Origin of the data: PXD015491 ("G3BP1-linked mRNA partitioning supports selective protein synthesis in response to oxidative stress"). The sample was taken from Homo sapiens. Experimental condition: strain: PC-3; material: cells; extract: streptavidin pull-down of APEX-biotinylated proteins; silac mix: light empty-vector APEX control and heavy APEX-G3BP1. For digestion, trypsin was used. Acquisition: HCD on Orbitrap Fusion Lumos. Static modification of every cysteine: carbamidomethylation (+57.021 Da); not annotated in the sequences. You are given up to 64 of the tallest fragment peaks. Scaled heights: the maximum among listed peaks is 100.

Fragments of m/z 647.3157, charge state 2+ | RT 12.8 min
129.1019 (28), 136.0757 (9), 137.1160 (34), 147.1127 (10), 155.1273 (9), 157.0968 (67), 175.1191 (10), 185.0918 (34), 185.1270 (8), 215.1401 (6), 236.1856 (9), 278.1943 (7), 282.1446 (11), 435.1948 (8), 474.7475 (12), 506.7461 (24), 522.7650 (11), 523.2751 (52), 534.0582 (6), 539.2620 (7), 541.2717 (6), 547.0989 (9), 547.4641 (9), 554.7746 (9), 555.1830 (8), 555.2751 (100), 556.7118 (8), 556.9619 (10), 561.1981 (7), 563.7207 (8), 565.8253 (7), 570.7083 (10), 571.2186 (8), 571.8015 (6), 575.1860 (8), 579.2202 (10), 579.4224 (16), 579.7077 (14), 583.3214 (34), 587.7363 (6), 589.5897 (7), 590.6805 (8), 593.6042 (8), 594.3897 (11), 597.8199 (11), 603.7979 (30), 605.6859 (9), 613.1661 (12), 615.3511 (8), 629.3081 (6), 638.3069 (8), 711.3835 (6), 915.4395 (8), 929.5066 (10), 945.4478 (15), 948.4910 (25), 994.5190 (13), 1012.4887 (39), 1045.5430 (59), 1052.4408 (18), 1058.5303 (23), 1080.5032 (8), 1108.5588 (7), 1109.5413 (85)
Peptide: SPPPGM[Oxidation]GLNQNR[Label:13C(6)15N(4)] (0.98)
Elemental formula: C46[13C]6H86N14[15N]4O18S
Theoretical neutral mass: 1292.6171 Da
Share of listed intensity explained: 53%
Bonds covered: 7 of 11
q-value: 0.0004
Measured neutral mass: 1292.617 Da
Fragment matches:
185.1270: y1
541.2717: y4
711.3835: y6
915.4395: y8
1012.4887: y9
506.7461: y9++
1109.5413: y10
555.2751: y10++
603.7979: y11++
185.0918: b2
282.1446: b3
948.4910: y9-CH4SO
474.7475: y9-CH4SO++
1045.5430: y10-CH4SO
523.2751: y10-CH4SO++
571.8015: y11-CH4SO++
157.0968: a2
638.3069: prec-H2O++